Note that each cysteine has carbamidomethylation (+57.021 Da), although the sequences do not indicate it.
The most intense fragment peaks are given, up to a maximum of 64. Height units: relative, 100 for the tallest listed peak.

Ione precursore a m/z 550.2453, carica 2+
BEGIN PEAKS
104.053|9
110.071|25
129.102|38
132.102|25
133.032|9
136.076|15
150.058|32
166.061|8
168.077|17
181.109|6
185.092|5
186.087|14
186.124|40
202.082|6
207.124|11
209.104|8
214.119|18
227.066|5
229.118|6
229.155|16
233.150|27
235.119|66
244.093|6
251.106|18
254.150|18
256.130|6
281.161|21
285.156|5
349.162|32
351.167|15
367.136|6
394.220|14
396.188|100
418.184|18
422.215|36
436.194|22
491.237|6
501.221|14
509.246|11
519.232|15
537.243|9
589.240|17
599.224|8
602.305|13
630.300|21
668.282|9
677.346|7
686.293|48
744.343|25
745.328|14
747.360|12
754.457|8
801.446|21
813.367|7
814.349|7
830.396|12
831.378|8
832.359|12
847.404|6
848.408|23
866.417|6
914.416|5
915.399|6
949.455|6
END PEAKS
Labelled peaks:
ion	m/z
y(1) +M	150.058
y(2) +T	251.106
y(5) +HNS	589.240
y(6) +P	686.293
b(2) +QG	186.087
y(6)-H2O	668.282
b(2)-H2O	168.077
b(3)-H2O	281.161
b(4)-H2O	396.188
b(6)-H2O	630.300
b(7)-H2O	744.343
b(7)-NH3	745.328
b(8)-H2O	831.378
b(8)-NH3	832.359
int. PHN	349.162
int. PHNS	436.194
int. PHNST	537.243
immonium M	104.053
immonium H	110.071
Sequence: QGLDPHNSTM
Probability correct: 99%
Calculated monoisotopic mass: 1098.4764 Da
Precursor mass error: -0.3 ppm
Cleavages seen: 5 of 9
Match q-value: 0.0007
Organism: Caenorhabditis elegans

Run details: Species: Caenorhabditis elegans. Recorded for this sample: strain: syp-4::ha(ie29); gfp::cosa-1(meIs8); genotype: HA-tagged SYP-4, GFP-tagged COSA-1; material: meiotic nuclei from germline; time: young adult (48 hours after L1); medium: peptone-enriched nematode growth medium with E. coli OP50; treatment: bait: anti-HA antibody (SYP-4::HA); extract: anti-HA immunoprecipitation, in-gel digestion. The protein sample was treated with chymotrypsin for digestion.